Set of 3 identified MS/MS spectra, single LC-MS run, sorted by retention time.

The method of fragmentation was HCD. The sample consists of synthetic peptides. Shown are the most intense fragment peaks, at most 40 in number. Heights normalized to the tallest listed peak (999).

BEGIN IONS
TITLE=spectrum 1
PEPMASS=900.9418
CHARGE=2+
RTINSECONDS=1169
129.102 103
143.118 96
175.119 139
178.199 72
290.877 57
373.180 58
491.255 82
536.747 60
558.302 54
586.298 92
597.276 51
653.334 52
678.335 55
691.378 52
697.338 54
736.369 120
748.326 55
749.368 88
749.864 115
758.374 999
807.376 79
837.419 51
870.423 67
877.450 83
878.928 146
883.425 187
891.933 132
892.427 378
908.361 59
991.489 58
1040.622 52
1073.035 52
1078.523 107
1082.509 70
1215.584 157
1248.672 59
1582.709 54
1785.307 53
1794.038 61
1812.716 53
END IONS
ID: AVDGSRHSNWTVTNTR
Probability correct: 0.99
Modifications: none | Elemental formula: C74H117N27O26 | Monoisotopic mass: 1799.8663 Da | Cleavages seen: 8 of 15 | Observed mass: 1799.869 Da
Fragment annotation: 143.118 a2 | 175.119 y1 | 373.180 y3-NH3 | 491.255 y4 | 558.302 a6 | 586.298 b6 | 597.276 b11-H2O++ | 691.378 y6 | 697.338 b13-H2O++ | 749.368 y13-H2O++ | 749.864 y13-NH3++ | 758.374 y13++ | 807.376 y14-NH3++ | 877.450 y7 | 891.933 parent-H2O++ | 892.427 parent-NH3++ | 991.489 y8 | 1078.523 y9 | 1215.584 y10

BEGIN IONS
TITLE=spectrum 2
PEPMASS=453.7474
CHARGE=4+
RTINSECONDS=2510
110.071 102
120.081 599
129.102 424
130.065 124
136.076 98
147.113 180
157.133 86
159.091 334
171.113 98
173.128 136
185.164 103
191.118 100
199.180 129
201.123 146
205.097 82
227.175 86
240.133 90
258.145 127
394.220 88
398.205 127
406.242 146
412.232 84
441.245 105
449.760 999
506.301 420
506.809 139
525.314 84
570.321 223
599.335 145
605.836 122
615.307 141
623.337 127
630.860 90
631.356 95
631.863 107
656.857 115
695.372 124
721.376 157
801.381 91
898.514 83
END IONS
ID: IGSLEDWLSSAKIHQK
Probability correct: 0.99
Modifications: none | Elemental formula: C81H130N22O25 | Monoisotopic mass: 1810.9577 Da | Cleavages seen: 11 of 15 | Observed mass: 1810.960 Da
Fragment annotation: 110.071 imm. H | 129.102 y1-H2O | 147.113 y1 | 159.091 imm. W | 171.113 b2 | 173.128 int(SL-CO) | 201.123 int(SL) | 240.133 b3-H2O | 258.145 b3 | 394.220 y3-H2O | 406.242 y7++ | 412.232 y3 | 441.245 y8-NH3++ | 449.760 y8++ | 506.301 y9++ | 525.314 y4 | 599.335 y10++ | 615.307 b6 | 656.857 y11++ | 721.376 y12++ | 801.381 b7 | 898.514 y8

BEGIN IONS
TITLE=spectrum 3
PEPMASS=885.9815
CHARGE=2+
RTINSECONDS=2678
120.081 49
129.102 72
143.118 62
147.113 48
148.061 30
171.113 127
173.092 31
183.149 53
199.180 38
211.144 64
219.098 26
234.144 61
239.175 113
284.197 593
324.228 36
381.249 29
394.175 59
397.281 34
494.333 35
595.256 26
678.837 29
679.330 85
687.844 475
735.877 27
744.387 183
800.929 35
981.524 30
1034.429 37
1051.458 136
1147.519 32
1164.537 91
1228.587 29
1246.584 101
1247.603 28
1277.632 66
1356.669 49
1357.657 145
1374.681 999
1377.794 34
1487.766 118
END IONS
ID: GLILPLLGRENSNC(+57.02)SK
Probability correct: 0.99
Modifications: carbamidomethylation on C14 | Elemental formula: C75H131N23O24S | Monoisotopic mass: 1769.9458 Da | Cleavages seen: 10 of 15 | Observed mass: 1769.948 Da
Fragment annotation: 129.102 y1-H2O | 143.118 a2 | 147.113 y1 | 171.113 b2 | 183.149 int(LP-CO) | 211.144 int(LP) | 234.144 y2 | 284.197 b3 | 324.228 int(ILP) | 381.249 int(PLLG) | 394.175 y3 | 397.281 b4 | 494.333 b5 | 595.256 y5 | 678.837 y12-H2O++ | 679.330 y12-NH3++ | 687.844 y12++ | 735.877 y13-NH3++ | 744.387 y13++ | 800.929 y14++ | 1034.429 y9-NH3 | 1051.458 y9 | 1147.519 y10-NH3 | 1164.537 y10 | 1277.632 y11 | 1356.669 y12-H2O | 1357.657 y12-NH3 | 1374.681 y12 | 1377.794 b13 | 1487.766 y13